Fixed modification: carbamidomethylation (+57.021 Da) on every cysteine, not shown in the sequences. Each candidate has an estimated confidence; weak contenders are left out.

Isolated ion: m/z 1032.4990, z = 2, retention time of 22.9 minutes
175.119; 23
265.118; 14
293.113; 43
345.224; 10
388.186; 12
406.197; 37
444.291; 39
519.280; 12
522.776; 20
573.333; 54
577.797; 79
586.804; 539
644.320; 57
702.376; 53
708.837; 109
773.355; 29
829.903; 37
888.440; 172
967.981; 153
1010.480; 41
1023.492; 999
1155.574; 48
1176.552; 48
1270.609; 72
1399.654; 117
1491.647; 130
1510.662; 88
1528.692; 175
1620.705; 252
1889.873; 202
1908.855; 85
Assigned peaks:
y1: 175.119
a2: 265.118
b2: 293.113
y3: 345.224
b3-H2O: 388.186
b3: 406.197
y4: 444.291
b4: 519.280
y9++: 522.776
y5: 573.333
y10-H2O++: 577.797
y10++: 586.804
y11++: 644.320
y6: 702.376
y12++: 708.837
y13++: 773.355
y14++: 829.903
y8: 888.440
y16++: 967.981
precursor-H2O++: 1023.492
y10-NH3: 1155.574
b9: 1176.552
y11-NH3: 1270.609
y12-NH3: 1399.654
b12: 1491.647
y13-NH3: 1528.692
b13: 1620.705
b16: 1889.873
Best match: EYLLEEDQRGEEEVVAR (0.99)
Modifications: none
Formula: C87H138N24O34
Calculated monoisotopic mass: 2062.9807 Da
Precursor mass error: +1.3 ppm
Explained intensity: 94%
Cleavages seen: 14 of 16
Precursor neutral mass: 2062.983 Da

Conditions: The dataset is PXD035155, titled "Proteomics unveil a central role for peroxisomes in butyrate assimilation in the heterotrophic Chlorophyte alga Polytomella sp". Sample origin: Polytomella sp. SAG 198.80. Recorded for this sample: strain: SAG 198.80; material: cells; medium: HBP medium with butyrate (1 gC/L); time: exponential growth phase. For digestion, trypsin was used. For these measurements the instrument was Q Exactive HF.